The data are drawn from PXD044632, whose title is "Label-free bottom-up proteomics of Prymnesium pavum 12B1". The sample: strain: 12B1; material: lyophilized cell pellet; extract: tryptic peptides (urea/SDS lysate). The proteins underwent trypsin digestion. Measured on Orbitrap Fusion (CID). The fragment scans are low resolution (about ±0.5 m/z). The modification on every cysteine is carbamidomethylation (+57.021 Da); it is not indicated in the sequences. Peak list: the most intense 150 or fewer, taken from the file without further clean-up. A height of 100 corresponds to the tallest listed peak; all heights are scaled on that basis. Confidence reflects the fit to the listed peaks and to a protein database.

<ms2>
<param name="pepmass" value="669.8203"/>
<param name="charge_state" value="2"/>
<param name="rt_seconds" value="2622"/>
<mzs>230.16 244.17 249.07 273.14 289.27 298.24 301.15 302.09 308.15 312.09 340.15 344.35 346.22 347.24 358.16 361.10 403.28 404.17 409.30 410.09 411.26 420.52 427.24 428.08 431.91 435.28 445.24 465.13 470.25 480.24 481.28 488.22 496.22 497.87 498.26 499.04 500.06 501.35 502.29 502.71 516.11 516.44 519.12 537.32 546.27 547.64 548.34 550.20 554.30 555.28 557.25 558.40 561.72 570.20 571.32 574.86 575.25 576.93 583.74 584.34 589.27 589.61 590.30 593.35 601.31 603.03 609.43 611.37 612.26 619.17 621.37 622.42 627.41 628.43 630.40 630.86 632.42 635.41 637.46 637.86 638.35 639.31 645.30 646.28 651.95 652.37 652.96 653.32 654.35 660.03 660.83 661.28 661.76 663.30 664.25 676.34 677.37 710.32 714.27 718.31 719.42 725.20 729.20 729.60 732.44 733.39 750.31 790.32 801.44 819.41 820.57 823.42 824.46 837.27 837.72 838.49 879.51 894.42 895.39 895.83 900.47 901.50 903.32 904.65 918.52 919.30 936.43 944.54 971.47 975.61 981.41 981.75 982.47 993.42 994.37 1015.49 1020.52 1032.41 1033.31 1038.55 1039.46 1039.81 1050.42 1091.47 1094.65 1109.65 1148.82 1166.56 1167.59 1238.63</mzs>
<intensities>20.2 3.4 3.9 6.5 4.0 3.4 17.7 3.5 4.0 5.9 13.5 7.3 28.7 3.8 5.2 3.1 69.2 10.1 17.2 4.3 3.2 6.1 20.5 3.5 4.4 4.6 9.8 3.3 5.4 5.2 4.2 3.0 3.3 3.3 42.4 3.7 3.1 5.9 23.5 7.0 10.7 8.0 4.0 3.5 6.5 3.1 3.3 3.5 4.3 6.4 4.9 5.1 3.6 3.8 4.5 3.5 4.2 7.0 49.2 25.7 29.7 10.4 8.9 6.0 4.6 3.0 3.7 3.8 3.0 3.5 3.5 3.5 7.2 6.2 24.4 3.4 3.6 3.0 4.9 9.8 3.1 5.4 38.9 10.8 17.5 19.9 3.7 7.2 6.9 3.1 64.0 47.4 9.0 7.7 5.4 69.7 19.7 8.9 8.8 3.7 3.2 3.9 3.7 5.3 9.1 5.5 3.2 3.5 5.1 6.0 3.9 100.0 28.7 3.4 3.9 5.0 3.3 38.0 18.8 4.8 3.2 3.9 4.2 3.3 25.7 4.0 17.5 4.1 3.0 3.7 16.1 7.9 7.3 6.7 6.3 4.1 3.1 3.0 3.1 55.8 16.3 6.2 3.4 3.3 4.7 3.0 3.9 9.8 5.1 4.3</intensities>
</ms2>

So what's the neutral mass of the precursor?
1337.626 Da [(m/z − 1.00728) × 2].

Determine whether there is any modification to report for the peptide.
No, none.

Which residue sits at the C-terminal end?
Arginine, i.e. R.

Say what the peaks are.
ion	m/z
y3 +GGR	289.27
y4 +G	346.22
y5 +G	403.28
y6 +V	502.29
y7 +S	589.27
y8 +S	676.34
y9 +F	823.42
y10 +A	894.42
y11 +S	981.41
y12 +G	1038.55
y14 +GA	1166.56
y14²⁺	583.74
b3 +TAG	230.16
b4 +A	301.15
b5 +G	358.16
b6 +S	445.24
b7 +A	516.11
b8 +F	663.30
b9 +S	750.31
b11 +SV	936.43
b12 +G	993.42
b13 +G	1050.42
y7-H2O	571.32
y12-H2O	1020.52
b5-H2O	340.15
b6-H2O	427.24
b7-H2O	498.26
b8-H2O	645.30
b10-H2O	819.41
b11-H2O	918.52
a4	273.14
a7	488.22
parent-H2O²⁺	660.83
y5 isotope	404.17
b6-H2O isotope	428.08
b8-H2O isotope	646.28
y8 isotope	677.37
b10-H2O isotope	820.57
y9 isotope	824.46
y10 isotope	895.39
y12 isotope	1039.46
y14 isotope	1167.59

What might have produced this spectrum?
TAGAGSAFSSVGGGGR
Match probability: 99%
Could also be: none close

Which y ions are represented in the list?
y3, y4, y5, y6, y7, y8, y9, y10, y11, y12 and y14.

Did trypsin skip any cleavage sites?
None were missed.